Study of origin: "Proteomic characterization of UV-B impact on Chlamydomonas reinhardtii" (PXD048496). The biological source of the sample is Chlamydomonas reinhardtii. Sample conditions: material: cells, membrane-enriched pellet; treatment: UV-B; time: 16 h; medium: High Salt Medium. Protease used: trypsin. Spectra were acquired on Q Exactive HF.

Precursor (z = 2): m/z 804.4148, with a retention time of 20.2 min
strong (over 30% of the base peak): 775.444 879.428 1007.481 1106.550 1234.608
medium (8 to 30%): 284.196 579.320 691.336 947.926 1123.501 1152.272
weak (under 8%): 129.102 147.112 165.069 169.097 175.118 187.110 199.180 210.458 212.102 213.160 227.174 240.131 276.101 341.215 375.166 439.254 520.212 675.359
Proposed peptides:
#1 ILM(+15.99)QVQGNEQIYR - 0.99
Calculated monoisotopic mass: 1606.8137 Da | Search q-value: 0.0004 | Source protein: Mitochondrial carrier protein (CHLRE_03g202400v5, A0A2K3DZB9) | Position in protein: 57-69 | Measured neutral mass: 1606.815 Da
Annotation: 175.12 is y1 +R, 579.32 is y4 +QIY, 879.43 is y7 +GNE, 1007.48 is y8 +Q, 1106.55 is y9 +V, 1234.61 is y10 +Q, 691.34 is y11(2+) +M(+15.99), 227.17 is b2 +IL, 199.18 is a2, 276.10 is M(+15.99)Q internal, 375.17 is M(+15.99)QV internal